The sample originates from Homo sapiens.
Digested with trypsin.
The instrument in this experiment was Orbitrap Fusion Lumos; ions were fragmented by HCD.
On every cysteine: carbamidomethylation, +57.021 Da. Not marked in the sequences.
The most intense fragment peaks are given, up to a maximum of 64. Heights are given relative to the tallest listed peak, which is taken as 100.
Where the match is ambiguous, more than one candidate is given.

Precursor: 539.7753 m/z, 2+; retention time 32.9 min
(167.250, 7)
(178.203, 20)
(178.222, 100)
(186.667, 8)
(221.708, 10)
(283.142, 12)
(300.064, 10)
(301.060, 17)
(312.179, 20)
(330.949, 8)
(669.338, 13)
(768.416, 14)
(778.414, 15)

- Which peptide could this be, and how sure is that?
  FYVK[+114.0429]DHR 0.99

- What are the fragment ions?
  [(312.179, "y(2)"), (768.416, "y(5)"), (669.338, "y(4)"), (283.142, "a(2)")]

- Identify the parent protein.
  CDGSH iron-sulfur domain-containing protein 1 (CISD1, Q9NZ45), residues 34 to 40.